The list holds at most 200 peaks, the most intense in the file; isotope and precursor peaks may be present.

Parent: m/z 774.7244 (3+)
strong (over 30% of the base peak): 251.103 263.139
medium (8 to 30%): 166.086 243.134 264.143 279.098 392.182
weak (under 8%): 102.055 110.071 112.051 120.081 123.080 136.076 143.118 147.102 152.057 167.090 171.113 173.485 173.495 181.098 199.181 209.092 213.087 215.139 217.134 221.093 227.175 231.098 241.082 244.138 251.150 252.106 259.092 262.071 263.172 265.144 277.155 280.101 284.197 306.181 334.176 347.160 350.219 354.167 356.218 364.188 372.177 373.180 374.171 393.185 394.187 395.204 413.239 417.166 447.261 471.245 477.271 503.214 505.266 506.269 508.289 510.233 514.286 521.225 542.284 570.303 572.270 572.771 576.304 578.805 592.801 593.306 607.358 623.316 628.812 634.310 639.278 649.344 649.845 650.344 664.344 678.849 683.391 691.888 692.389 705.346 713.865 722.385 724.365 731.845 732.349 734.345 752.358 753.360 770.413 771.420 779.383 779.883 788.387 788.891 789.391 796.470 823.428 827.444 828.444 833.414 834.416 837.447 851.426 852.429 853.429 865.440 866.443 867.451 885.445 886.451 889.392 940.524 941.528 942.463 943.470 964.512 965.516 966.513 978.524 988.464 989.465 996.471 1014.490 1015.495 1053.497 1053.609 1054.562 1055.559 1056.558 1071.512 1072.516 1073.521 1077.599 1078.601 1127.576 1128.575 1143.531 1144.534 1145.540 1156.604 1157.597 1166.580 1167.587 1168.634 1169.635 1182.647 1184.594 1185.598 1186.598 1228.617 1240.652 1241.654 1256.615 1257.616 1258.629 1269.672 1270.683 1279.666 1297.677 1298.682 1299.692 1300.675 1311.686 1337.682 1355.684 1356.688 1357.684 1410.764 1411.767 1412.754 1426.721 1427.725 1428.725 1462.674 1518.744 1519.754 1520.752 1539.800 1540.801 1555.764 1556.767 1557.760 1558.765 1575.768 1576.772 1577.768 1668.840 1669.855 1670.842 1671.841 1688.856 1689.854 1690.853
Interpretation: DYLIEDGTVHLVYGILEEPF
ID confidence: secure, 99%
Molecular formula: C109H160N22O34; Bond coverage: 13 of 19; Protein's organism: Homo sapiens; Measured neutral mass: 2321.151 Da; Termini: one end was not made by the enzyme; Order not shown by the fragments: D1-Y2, D6-H10
Fragment annotation:
166.086	y1
263.139	y2
521.225	y4
279.098	b2
392.182	b3
505.266	b4
634.310	b5
1143.531	b10
572.270	b10 2+
1256.615	b11
628.812	b11 2+
1355.684	b12
1518.744	b13
1575.768	b14
788.387	b14 2+
1688.856	b15
503.214	y4-H2O
649.845	y11-H2O 2+
374.171	b3-H2O
889.392	b8-H2O
988.464	b9-H2O
1337.682	b12-H2O
779.383	b14-H2O 2+
251.103	a2
364.188	a3
477.271	a4
1228.617	a11
143.118	internal GI-CO
171.113	internal GI
199.181	internal LI-CO
215.139	internal IE-CO
221.093	internal YG
227.175	internal LI
231.098	internal EE-CO
241.082	internal EE-H2O
243.134	internal IE
251.150	internal HL
259.092	internal EE
277.155	internal YL
284.197	internal GIL
334.176	internal YGI
350.219	internal VHL
354.167	internal LEE-H2O
356.218	internal LIE
372.177	internal LEE
395.204	internal GTVH
413.239	internal GILE
447.261	internal YGIL
471.245	internal LIED
102.055	immonium E
110.071	immonium H
120.081	immonium F
136.076	immonium Y
167.090	y1 M+1
244.138	internal IE M+1
252.106	a2 M+1
264.143	y2 M+1
265.144	y2 M+2
280.101	b2 M+1
373.180	internal LEE M+1
393.185	b3 M+1
394.187	b3 M+2
506.269	b4 M+1
572.771	b10 2+ M+1
650.344	y11-H2O 2+ M+1
779.883	b14-H2O 2+ M+1
788.891	b14 2+ M+1
789.391	b14 2+ M+2
989.465	b9-H2O M+1
1144.534	b10 M+1
1145.540	b10 M+2
1257.616	b11 M+1
1258.629	b11 M+2
1356.688	b12 M+1
1357.684	b12 M+2
1519.754	b13 M+1
1520.752	b13 M+2
1576.772	b14 M+1
1577.768	b14 M+2
1689.854	b15 M+1
1690.853	b15 M+2

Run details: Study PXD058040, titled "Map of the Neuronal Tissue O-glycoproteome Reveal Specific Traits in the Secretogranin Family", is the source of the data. The biological material was derived from Homo sapiens. Experimental condition: strain: SH-SY5Y; material: conditioned culture medium (secretome); genotype: wild type; medium: serum-free RPMI. The digest was prepared with trypsin. Fragmentation: HCD; instrument: Orbitrap Fusion.